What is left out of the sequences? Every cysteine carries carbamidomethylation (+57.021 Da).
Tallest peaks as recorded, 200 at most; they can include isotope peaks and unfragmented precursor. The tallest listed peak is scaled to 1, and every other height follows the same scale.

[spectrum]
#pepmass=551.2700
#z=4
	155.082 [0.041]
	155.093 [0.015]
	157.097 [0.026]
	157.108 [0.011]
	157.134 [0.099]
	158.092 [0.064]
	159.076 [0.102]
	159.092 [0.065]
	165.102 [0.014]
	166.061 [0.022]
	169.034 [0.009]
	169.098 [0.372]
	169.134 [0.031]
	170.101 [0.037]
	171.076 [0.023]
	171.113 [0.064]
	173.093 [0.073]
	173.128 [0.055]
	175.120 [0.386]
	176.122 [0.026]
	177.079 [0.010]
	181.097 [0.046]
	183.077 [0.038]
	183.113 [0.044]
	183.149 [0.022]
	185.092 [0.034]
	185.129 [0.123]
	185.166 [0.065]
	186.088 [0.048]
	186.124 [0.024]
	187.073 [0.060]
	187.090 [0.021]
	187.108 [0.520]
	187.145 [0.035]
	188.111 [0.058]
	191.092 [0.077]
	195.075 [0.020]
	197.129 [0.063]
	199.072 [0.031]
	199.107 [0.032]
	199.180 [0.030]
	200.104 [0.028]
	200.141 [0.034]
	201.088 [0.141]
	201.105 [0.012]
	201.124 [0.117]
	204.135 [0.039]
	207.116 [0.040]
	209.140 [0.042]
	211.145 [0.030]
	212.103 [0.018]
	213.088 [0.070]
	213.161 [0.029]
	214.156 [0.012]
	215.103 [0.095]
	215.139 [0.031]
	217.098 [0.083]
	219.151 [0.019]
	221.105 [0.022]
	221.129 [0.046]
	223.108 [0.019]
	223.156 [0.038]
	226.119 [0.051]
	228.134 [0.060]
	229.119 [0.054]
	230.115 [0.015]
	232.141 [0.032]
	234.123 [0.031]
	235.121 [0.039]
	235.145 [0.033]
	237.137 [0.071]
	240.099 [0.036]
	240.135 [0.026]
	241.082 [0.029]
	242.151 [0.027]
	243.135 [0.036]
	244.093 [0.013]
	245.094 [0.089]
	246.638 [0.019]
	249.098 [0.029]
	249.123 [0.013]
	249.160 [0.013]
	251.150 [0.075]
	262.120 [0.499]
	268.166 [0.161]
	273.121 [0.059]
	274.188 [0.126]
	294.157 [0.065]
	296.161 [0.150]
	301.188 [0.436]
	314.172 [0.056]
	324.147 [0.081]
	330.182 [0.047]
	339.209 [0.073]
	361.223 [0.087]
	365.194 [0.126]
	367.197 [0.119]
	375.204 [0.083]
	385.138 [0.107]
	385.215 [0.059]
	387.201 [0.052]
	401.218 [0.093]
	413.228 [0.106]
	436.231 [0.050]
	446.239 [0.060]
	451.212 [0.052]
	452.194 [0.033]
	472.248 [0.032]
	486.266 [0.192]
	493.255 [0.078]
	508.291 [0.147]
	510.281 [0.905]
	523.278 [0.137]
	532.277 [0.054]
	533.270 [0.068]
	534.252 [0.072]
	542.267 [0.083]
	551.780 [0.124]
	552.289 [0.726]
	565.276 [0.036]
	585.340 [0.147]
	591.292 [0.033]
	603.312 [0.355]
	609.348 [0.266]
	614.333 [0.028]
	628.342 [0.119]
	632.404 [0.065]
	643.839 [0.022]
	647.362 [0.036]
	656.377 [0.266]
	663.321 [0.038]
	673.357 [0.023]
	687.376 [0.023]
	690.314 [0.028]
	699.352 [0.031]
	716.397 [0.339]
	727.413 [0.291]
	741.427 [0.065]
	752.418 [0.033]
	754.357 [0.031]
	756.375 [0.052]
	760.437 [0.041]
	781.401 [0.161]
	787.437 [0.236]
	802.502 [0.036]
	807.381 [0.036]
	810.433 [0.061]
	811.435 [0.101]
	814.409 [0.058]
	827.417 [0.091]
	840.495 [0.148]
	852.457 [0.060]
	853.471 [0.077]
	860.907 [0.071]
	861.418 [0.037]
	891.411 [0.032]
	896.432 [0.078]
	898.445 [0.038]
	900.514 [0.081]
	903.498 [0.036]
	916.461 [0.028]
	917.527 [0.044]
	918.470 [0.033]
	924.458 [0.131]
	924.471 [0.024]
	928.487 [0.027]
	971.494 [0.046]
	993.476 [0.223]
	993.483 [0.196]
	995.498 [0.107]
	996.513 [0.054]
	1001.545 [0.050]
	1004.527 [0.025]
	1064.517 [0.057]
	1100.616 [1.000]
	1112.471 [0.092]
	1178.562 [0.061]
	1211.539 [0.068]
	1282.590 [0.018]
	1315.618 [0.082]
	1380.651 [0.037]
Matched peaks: y1 at 175.120 | y3 at 413.228 | y3^2 at 207.116 | y4 at 510.281 | y5 at 609.348 | y7 at 781.401 | y8 at 896.432 | y9 at 993.476 | y10 at 1064.517 | y11 at 1178.562 | y12 at 1315.618 | y15^2 at 860.907 | y18^3 at 663.321 | b2 at 215.103 | y1-18 at 157.108 | y1-17 at 158.092 | y4-17 at 493.255 | y4-18^2 at 246.638 | a2 at 187.108 | internal VPA at 268.166 | internal PDGD at 385.138 | internal EHNA at 452.194 | internal PAVYLE at 673.357 | y1 iso1 at 176.122 | a2 iso1 at 188.111
Best match: DVPAVYLEHNAPDGDVPHTR
Assignment confidence: very strong
Alternatives: n/a
Modified residues: none | Formula: C96H144N28O32 | Bonds covered: 12 of 19 | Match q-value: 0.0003 | Order not shown by the fragments: D1-V2, P3-V5, Y6-E8, G14-D15, H18-T19

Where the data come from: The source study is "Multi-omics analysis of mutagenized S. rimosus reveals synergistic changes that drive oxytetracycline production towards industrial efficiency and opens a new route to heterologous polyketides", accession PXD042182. Sample organism: Streptomyces rimosus subsp. rimosus. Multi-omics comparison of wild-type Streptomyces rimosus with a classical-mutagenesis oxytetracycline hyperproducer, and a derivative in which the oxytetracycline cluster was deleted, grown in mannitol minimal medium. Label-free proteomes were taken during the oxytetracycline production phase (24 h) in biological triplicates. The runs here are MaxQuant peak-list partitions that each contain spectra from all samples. Digest: trypsin. Which instrument? Q Exactive HF. These are deconvoluted peaks, so an ion of higher charge, the precursor included, can appear at its 1+ m/z.